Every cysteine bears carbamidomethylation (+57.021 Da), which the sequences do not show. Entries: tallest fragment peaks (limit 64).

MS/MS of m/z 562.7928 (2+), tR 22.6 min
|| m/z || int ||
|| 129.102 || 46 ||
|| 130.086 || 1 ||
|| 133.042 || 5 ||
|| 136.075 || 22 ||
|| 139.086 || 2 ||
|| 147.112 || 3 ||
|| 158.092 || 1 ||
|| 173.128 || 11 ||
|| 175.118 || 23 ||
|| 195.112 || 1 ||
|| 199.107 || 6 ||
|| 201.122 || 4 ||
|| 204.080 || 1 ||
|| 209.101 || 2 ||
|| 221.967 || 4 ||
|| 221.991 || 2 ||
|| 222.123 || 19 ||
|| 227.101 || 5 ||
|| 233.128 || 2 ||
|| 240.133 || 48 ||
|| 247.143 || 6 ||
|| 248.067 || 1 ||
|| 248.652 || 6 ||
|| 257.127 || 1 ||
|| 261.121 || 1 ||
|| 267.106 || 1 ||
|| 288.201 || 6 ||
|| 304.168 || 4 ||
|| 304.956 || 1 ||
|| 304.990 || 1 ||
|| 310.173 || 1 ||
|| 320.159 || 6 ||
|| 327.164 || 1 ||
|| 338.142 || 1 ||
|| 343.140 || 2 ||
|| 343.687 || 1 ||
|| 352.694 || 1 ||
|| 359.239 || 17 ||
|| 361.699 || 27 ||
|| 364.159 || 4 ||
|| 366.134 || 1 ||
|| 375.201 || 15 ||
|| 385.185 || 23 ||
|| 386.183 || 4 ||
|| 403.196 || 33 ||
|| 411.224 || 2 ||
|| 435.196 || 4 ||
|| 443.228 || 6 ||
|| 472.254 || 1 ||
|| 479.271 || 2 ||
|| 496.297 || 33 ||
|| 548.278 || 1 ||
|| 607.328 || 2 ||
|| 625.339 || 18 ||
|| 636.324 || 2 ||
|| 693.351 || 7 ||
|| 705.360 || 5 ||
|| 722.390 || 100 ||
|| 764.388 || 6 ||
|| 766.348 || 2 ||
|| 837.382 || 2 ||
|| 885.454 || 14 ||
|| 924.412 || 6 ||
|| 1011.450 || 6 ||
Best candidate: (pyro)-QKYPEHAIR
Posterior probability: 99%
Mass error: -5.7 ppm
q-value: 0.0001
Protein: DNA replication licensing factor MCM5 (Mcm5, P49718)
Residues: 701-709
Protein's organism: Mus musculus
Neutral mass: 1123.571 Da
Residues whose order the peaks leave open: Q1-K2
Peak annotations: 136.075 [imm Y]; 158.092 [y1-NH3+]; 175.118 [y1+]; 199.107 [int. PE-CO]; 209.101 [int. HA]; 222.123 [b2-H2O+]; 227.101 [int. PE]; 233.128 [int. YP-CO]; 240.133 [b2+]; 248.652 [y4++]; 261.121 [int. YP]; 267.106 [int. EH]; 288.201 [y2+]; 304.168 [y5-H2O++]; 338.142 [int. EHA]; 352.694 [y6-H2O++]; 359.239 [y3+]; 361.699 [y6++]; 364.159 [int. PEH]; 375.201 [a3+]; 385.185 [b3-H2O+]; 403.196 [b3+]; 435.196 [int. PEHA]; 443.228 [y7++]; 479.271 [y4-NH3+]; 496.297 [y4+]; 548.278 [int. PEHAI]; 607.328 [y5-H2O+]; 625.339 [y5+]; 705.360 [y6-NH3+]; 722.390 [y6+]; 766.348 [b6+]; 837.382 [b7+]; 885.454 [y7+]

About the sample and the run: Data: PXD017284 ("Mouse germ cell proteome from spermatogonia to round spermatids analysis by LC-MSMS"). Origin (species): Mus musculus. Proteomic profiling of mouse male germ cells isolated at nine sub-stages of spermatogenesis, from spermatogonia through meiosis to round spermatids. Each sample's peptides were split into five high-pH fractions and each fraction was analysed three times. Recorded for this sample: material: male germ cells; fraction: fraction 2. Proteins were subjected to digestion with trypsin. Spectra were acquired by HCD fragmentation; the instrument was Q Exactive HF.